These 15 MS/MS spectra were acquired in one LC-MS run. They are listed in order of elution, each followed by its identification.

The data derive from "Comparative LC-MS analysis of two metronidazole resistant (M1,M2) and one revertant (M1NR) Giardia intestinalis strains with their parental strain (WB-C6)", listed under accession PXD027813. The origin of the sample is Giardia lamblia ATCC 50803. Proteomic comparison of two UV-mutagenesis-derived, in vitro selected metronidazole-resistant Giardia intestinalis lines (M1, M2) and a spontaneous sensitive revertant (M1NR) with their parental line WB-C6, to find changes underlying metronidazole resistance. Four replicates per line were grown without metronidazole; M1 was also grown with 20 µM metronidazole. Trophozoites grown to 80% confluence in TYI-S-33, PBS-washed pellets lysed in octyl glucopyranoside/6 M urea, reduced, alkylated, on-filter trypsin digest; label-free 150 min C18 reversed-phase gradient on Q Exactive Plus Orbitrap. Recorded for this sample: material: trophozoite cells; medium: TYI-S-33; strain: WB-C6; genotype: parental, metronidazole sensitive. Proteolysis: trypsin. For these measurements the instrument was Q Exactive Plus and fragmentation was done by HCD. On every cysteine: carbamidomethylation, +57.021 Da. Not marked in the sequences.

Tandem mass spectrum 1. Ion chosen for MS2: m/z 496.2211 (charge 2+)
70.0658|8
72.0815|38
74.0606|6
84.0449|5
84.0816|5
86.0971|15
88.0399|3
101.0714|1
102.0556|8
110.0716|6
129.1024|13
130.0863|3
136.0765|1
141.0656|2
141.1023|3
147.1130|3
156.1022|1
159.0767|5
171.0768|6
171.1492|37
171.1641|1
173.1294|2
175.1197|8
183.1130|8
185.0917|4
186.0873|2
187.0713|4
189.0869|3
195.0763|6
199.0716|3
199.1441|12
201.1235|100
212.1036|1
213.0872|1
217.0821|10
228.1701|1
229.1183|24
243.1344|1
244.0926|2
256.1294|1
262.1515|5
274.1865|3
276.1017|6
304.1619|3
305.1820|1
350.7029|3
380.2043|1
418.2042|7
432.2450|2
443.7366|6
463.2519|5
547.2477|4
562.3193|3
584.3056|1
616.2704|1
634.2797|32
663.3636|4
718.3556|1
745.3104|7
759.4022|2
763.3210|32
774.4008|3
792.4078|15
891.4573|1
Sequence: DLESENER
Assignment confidence: very high
Labelled peaks: y1 = 175.1197, y2 = 304.1619, y3 = 418.2042, y4 = 547.2477, y5 = 634.2797, y6 = 763.3210, b2 = 229.1183, y5-H2O = 616.2704, y6-H2O = 745.3104, a1 = 88.0399, a2 = 201.1235, internal ES-CO = 189.0869, internal ES-H2O = 199.0716, internal ES = 217.0821, internal LE = 243.1344, internal EN = 244.0926, Imm-E-H2O = 84.0449, Imm-L/I = 86.0971, Imm-E = 102.0556
Probable second peptide in the scan: VVETVGTTGK [z=2] - y1 = 147.1130, b2 = 199.1441, y3 = 305.1820, y5 = 463.2519, y6 = 562.3193, y7 = 663.3636, y8 = 792.4078

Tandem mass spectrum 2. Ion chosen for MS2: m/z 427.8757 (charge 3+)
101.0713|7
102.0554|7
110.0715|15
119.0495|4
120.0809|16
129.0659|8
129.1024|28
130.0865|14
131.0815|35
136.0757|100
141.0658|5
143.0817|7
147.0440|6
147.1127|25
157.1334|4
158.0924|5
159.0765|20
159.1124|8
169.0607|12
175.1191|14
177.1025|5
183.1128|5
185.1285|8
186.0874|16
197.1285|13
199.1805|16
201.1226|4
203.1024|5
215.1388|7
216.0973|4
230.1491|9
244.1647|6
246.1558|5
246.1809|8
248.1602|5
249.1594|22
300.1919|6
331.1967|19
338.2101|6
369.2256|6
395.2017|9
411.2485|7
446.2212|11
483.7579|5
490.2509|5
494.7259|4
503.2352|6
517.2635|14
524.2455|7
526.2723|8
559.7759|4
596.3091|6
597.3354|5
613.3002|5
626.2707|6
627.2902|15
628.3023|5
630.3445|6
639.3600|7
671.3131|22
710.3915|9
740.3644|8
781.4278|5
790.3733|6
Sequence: YLNTYHDEVK
Assignment confidence: very high
Labelled peaks: y1 = 147.1127, y2 = 246.1809, y4 = 490.2509, y6 = 790.3733, y8 2+ = 503.2352, y9 2+ = 559.7759, y1-H2O = 129.1024, y1-NH3 = 130.0865, y8-NH3 2+ = 494.7259, a2 = 249.1594, Imm-E = 102.0554, Imm-H = 110.0715, Imm-Y = 136.0757

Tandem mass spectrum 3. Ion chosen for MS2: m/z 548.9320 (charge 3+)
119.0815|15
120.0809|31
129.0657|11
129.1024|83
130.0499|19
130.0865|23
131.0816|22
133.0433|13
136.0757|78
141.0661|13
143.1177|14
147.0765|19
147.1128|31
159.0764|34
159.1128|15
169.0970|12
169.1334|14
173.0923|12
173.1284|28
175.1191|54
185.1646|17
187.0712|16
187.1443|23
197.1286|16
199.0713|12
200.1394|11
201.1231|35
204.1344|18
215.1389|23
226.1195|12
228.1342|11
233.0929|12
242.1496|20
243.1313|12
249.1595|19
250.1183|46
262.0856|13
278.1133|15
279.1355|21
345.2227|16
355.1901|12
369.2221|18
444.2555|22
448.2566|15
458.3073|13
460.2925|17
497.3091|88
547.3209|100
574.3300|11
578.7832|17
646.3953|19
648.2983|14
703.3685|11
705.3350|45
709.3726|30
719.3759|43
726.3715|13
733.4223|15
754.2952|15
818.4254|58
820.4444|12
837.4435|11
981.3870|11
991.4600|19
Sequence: EDHLGSDASSVSATIR
Assignment confidence: high
Labelled peaks: y1 = 175.1191, y4 = 460.2925, y5 = 547.3209, y6 = 646.3953, y7 = 733.4223, y8 = 820.4444, b7 = 754.2952, b10-H2O = 981.3870

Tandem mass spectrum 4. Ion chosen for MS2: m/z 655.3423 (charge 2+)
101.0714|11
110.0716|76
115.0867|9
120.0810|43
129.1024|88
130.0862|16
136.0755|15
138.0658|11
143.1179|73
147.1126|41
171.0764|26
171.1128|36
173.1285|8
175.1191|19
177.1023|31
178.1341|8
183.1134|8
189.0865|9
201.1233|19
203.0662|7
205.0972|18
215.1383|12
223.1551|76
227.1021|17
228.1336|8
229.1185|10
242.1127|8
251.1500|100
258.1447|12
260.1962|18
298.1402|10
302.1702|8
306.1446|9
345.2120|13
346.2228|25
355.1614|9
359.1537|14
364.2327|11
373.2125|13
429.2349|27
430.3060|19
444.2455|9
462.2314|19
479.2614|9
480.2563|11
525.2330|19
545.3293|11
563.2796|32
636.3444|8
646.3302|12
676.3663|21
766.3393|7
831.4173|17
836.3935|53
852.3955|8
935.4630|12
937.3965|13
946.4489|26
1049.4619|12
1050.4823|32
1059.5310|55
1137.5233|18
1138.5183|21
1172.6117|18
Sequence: HLIDGNDDGLLK
Assignment confidence: very high
Labelled peaks: y1 = 147.1126, y2 = 260.1962, y4 = 430.3060, y5 = 545.3293, y8 = 831.4173, y9 = 946.4489, y10 = 1059.5310, y11 = 1172.6117, b2 = 251.1500, b3 = 364.2327, b4 = 479.2614, b9 = 937.3965, b10 = 1050.4823, y1-H2O = 129.1024, y1-NH3 = 130.0862, b3-H2O = 346.2228, a2 = 223.1551, parent-H2O 2+ = 646.3302, internal GL-CO = 143.1179, internal GL = 171.1128, internal ID-CO = 201.1233, internal ID = 229.1185, Imm-H = 110.0716

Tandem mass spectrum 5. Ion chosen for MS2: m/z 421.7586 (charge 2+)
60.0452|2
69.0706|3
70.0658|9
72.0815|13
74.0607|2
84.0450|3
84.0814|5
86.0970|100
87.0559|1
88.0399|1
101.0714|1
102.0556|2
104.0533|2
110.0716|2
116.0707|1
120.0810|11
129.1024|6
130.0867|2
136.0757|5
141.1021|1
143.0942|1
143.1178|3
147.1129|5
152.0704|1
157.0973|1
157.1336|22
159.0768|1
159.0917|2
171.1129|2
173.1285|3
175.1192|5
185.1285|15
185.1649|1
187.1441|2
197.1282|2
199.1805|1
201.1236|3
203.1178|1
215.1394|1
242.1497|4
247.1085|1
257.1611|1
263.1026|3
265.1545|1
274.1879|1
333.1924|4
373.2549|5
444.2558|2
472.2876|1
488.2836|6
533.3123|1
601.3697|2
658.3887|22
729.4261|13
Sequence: IAGLDVVR
Assignment confidence: very high
Labelled peaks: y1 = 175.1192, y2 = 274.1879, y3 = 373.2549, y4 = 488.2836, y5 = 601.3697, y6 = 658.3887, y7 = 729.4261, b2 = 185.1285, b3 = 242.1497, y2-NH3 = 257.1611, a2 = 157.1336, internal GL-CO = 143.1178, internal GL = 171.1129, Imm-V = 72.0815, Imm-L/I = 86.0970, Imm-D = 88.0399

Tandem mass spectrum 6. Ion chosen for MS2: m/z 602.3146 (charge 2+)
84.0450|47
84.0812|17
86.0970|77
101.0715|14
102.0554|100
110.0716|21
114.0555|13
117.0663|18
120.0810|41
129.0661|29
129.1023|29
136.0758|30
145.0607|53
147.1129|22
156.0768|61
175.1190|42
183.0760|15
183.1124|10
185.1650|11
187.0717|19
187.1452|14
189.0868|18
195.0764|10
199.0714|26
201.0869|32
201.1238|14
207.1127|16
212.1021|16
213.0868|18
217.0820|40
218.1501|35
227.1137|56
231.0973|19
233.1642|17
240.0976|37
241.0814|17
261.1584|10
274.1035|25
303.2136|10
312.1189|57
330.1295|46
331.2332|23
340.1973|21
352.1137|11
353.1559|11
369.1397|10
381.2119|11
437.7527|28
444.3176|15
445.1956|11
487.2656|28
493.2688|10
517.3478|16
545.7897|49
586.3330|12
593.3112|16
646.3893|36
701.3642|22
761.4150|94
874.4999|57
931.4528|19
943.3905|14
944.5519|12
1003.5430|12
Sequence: [Acetyl]-ASELDETIKR
Assignment confidence: very high
Labelled peaks: y1 = 175.1190, y2 = 303.2136, y4 = 517.3478, y5 = 646.3893, y6 = 761.4150, y6 2+ = 381.2119, y7 = 874.4999, y7 2+ = 437.7527, y8 = 1003.5430, y9 2+ = 545.7897, b1 = 114.0555, b2 = 201.0869, b3 = 330.1295, y8-H2O 2+ = 493.2688, b2-H2O = 183.0760, b3-H2O = 312.1189, parent-H2O 2+ = 593.3112, internal SELD = 445.1956, Imm-E-H2O = 84.0450, Imm-K-NH3 = 84.0812, Imm-L/I = 86.0970, Imm-E = 102.0554

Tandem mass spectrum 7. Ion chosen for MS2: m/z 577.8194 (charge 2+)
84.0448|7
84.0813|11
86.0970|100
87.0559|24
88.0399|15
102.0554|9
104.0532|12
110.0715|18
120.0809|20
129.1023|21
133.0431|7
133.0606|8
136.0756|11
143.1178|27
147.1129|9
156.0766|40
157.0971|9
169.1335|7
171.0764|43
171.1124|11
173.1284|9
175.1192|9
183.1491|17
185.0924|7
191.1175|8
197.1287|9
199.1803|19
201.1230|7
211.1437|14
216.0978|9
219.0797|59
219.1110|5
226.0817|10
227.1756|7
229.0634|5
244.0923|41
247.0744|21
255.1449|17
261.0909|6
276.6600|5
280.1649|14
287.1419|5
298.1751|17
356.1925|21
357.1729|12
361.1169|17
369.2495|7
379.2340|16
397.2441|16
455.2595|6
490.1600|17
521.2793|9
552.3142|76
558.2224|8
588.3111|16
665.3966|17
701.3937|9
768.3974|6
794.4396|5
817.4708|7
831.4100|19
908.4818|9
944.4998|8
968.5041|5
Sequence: IPIGWSPTAGR
Assignment confidence: very high
Labelled peaks: y1 = 175.1192, y6 = 588.3111, y8 = 831.4100, y9 = 944.4998, y10 2+ = 521.2793, b2 = 211.1437, a2 = 183.1491, Imm-L/I = 86.0970

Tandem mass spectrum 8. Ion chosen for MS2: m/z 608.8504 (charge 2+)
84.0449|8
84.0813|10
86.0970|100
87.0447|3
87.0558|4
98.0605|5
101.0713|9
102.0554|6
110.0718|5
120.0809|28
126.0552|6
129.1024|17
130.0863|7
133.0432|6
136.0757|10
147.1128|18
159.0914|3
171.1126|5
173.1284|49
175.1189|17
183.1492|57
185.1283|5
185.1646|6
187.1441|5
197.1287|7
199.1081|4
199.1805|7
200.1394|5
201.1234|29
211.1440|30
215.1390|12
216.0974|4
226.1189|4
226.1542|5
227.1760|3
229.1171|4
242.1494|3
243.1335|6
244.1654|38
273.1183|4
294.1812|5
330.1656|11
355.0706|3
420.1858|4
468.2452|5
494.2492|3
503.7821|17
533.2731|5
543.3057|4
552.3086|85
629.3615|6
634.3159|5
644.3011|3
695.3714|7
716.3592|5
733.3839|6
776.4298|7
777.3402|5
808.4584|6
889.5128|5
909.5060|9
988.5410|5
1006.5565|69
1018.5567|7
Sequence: LPPTLNLSSFK
Assignment confidence: very high
Labelled peaks: y1 = 147.1128, y2 = 294.1812, y4 = 468.2452, y6 = 695.3714, y7 = 808.4584, y8 = 909.5060, y9 = 1006.5565, y9 2+ = 503.7821, y10 2+ = 552.3086, b2 = 211.1440, y1-H2O = 129.1024, y1-NH3 = 130.0863, y9-H2O = 988.5410, y10-H2O 2+ = 543.3057, a2 = 183.1492, internal PT-CO = 171.1126, internal LS-CO = 173.1284, internal TL-CO = 187.1441, internal TL-H2O = 197.1287, internal PT = 199.1081, internal LS = 201.1234, internal TL = 215.1390, Imm-K-NH3 = 84.0813, Imm-L/I = 86.0970, Imm-N = 87.0558, Imm-F = 120.0809

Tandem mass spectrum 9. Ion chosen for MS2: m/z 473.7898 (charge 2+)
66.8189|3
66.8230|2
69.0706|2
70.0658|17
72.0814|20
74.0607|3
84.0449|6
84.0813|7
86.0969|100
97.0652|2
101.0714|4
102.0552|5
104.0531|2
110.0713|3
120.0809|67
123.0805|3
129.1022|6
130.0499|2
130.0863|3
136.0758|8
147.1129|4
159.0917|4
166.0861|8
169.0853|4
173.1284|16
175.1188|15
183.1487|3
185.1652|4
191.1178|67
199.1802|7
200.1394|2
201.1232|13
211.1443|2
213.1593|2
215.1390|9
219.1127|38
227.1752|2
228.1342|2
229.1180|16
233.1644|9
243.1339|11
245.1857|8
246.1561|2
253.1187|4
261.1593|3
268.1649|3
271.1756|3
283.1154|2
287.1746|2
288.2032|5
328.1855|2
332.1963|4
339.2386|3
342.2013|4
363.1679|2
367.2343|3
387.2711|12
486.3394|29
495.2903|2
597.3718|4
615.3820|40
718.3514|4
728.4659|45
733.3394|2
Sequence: AFLEVVLR
Assignment confidence: very high
Labelled peaks: y1 = 175.1188, y2 = 288.2032, y3 = 387.2711, y4 = 486.3394, y5 = 615.3820, y6 = 728.4659, b2 = 219.1127, b3 = 332.1963, y2-NH3 = 271.1756, y5-H2O = 597.3718, a2 = 191.1178, internal VL-CO = 185.1652, internal EV-CO = 201.1232, internal VL = 213.1593, internal LE-CO = 215.1390, internal EV = 229.1180, internal FL-CO = 233.1644, internal LE = 243.1339, internal FL = 261.1593, internal EVV = 328.1855, internal LEV = 342.2013, Imm-V = 72.0814, Imm-E-H2O = 84.0449, Imm-L/I = 86.0969, Imm-E = 102.0552, Imm-F = 120.0809

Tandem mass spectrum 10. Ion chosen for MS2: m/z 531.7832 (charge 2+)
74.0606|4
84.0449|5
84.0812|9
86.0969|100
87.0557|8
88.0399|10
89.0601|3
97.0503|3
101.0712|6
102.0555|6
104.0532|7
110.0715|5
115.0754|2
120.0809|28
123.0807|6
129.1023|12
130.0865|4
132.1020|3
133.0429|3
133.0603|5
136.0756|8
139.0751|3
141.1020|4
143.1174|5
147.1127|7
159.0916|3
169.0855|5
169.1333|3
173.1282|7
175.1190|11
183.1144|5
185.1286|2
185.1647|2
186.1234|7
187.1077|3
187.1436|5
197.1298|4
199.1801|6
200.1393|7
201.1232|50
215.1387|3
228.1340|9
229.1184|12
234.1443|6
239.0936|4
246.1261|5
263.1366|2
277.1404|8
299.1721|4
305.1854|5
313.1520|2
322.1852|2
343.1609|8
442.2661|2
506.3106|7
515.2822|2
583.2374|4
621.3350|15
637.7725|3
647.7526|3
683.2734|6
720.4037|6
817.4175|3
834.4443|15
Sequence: DINVDALFR
Assignment confidence: very high
Labelled peaks: y1 = 175.1190, y2 = 322.1852, y4 = 506.3106, y5 = 621.3350, y6 = 720.4037, y7 = 834.4443, b2 = 229.1184, b3 = 343.1609, y7-NH3 = 817.4175, a1 = 88.0399, a2 = 201.1232, internal AL = 185.1286, internal IN-CO = 200.1393, internal IN = 228.1340, Imm-L/I = 86.0969, Imm-N = 87.0557, Imm-F = 120.0809

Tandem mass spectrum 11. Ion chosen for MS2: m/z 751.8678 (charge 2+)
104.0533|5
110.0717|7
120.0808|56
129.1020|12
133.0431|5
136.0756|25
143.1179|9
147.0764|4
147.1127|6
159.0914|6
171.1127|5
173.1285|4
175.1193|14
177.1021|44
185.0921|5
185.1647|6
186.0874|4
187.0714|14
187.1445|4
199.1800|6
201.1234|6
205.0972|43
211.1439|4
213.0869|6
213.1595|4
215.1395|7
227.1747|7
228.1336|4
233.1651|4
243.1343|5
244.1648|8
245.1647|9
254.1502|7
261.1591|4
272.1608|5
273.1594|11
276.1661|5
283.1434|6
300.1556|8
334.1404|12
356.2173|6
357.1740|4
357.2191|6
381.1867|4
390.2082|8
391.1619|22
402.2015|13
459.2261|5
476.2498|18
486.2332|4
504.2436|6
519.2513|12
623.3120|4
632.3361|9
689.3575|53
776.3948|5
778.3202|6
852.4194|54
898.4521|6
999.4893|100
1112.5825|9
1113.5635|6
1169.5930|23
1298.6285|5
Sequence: GFEGIFYGIENTR
Assignment confidence: very high
Labelled peaks: y1 = 175.1193, y2 = 276.1661, y3 = 390.2082, y4 = 519.2513, y5 = 632.3361, y6 = 689.3575, y7 = 852.4194, y8 = 999.4893, y9 = 1112.5825, y10 = 1169.5930, y11 = 1298.6285, b2 = 205.0972, b3 = 334.1404, b4 = 391.1619, b5 = 504.2436, b5-H2O = 486.2332, a2 = 177.1021, a5 = 476.2498, internal GI-CO = 143.1179, internal GI = 171.1127, internal EG = 187.0714, internal IE-CO = 215.1395, internal IF-CO = 233.1651, internal IE = 243.1343, internal IF = 261.1591, internal EGI = 300.1556, internal IEN = 357.1740, Imm-F = 120.0808, Imm-Y = 136.0756

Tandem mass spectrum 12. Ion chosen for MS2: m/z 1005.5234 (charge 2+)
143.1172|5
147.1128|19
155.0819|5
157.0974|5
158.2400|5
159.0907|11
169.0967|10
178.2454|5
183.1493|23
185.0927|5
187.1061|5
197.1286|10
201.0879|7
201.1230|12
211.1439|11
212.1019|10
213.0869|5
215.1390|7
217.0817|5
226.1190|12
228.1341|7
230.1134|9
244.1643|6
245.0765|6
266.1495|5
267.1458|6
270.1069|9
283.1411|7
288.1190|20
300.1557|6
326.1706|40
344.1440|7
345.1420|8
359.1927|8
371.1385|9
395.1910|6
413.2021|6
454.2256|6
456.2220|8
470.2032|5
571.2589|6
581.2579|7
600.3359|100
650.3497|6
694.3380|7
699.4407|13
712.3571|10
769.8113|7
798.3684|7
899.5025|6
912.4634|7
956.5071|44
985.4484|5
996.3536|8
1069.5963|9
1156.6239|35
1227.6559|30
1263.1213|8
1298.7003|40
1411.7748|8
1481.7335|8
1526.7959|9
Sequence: GESPIDIAASLGGEIPQEVK
Assignment confidence: high
Labelled peaks: y1 = 147.1128, y5 = 600.3359, y9 = 956.5071, y10 = 1069.5963, y11 = 1156.6239, y12 = 1227.6559, y13 = 1298.7003, y14 = 1411.7748, y15 = 1526.7959, b7 = 712.3571, b6-H2O = 581.2579, b7-H2O = 694.3380, internal SP-CO = 157.0974, internal PI-CO = 183.1493, internal SP = 185.0927, internal SL = 201.1230, internal PI = 211.1439, internal AAS-H2O = 212.1019, internal ES = 217.0817, internal PQ = 226.1190, internal LGG = 228.1341, internal AAS = 230.1134, internal DIA = 300.1557, internal PID = 326.1706, internal SPID = 413.2021

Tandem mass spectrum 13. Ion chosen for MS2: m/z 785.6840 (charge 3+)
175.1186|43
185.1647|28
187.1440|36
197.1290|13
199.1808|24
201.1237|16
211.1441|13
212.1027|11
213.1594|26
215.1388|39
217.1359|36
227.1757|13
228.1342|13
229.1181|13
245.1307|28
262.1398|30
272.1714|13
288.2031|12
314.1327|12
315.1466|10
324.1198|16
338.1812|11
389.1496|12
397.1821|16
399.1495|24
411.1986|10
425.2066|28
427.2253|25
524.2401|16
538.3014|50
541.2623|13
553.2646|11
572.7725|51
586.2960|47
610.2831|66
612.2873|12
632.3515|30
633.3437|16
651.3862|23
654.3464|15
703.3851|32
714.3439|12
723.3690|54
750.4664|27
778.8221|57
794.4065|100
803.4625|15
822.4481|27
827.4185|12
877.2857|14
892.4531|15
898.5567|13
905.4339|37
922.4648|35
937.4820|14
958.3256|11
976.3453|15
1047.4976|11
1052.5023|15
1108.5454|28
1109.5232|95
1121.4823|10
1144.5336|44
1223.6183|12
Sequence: GSGSDDDQDVLSAWQALGGAYDK
Assignment confidence: high
Labelled peaks: y2 = 262.1398, y3 = 425.2066, y5 = 553.2646, y6 = 610.2831, y7 = 723.3690, y8 = 794.4065, y9 = 922.4648, y10 = 1108.5454, b9 = 877.2857, b10 = 976.3453, y9-NH3 = 905.4339, b10-H2O = 958.3256, internal LGG = 228.1342

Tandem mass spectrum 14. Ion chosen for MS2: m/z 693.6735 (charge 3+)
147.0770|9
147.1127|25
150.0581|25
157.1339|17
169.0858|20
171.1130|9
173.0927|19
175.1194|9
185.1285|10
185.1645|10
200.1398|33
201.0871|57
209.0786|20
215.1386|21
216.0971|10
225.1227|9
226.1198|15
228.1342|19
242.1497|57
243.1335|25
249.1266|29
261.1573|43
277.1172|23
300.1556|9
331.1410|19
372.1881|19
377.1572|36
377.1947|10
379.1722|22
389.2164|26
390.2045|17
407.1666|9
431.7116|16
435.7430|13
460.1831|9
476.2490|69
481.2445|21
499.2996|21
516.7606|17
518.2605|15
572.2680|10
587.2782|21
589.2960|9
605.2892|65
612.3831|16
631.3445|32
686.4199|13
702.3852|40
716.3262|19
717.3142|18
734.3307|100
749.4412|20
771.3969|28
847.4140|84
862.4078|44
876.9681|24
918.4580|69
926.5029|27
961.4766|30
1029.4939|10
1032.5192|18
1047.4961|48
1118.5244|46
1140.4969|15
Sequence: LQFELACVAEALEESQNK
Assignment confidence: very high
Labelled peaks: y1 = 147.1127, y2 = 261.1573, y4 = 476.2490, y5 = 605.2892, y6 = 734.3307, y7 = 847.4140, y8 = 918.4580, y9 = 1047.4961, y10 = 1118.5244, b2 = 242.1497, b3 = 389.2164, b4 = 518.2605, b5 = 631.3445, b6 = 702.3852, b7 = 862.4078, b8 = 961.4766, b9 = 1032.5192, y5-H2O = 587.2782, y6-H2O = 716.3262, y9-H2O = 1029.4939, b2-NH3 = 225.1227, b3-NH3 = 372.1881, internal LA-CO = 157.1339, internal VA = 171.1130, internal AE-CO = 173.0927, internal LA = 185.1285, internal AE = 201.0871, internal EL-CO = 215.1386, internal SQ = 216.0971, internal EL = 243.1335, internal FE = 277.1172, internal VAE = 300.1556, internal ACV = 331.1410, internal FEL = 390.2045, internal CVAE = 460.1831

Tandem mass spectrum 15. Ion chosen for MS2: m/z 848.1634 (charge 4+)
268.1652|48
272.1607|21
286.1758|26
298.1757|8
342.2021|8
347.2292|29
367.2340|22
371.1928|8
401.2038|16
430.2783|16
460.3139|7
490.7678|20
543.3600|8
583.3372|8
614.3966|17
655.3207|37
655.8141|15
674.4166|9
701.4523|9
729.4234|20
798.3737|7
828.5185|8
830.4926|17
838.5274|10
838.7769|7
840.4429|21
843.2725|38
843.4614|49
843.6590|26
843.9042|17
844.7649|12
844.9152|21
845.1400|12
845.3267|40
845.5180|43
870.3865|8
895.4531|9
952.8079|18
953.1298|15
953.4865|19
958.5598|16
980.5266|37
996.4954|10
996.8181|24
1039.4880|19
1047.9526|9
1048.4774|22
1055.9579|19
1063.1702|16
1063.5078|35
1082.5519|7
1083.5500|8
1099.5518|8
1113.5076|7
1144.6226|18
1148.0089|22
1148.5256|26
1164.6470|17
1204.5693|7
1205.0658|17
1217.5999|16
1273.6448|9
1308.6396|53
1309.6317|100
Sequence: SLAEM[Oxidation]GDTHNNVETNLQNQIAIHNDAIAALR
Assignment confidence: high
Labelled peaks: y4 = 430.2783, y5 = 543.3600, y6 = 614.3966, y7 = 729.4234, y8 = 843.4614, y9 = 980.5266, y9 2+ = 490.7678, y11 = 1164.6470, b3 = 272.1607, b4 = 401.2038, b20 2+ = 1113.5076, b19-H2O 2+ = 1047.9526, parent-H2O 4+ = 843.6590, parent-NH3 4+ = 843.9042, internal DAIA = 371.1928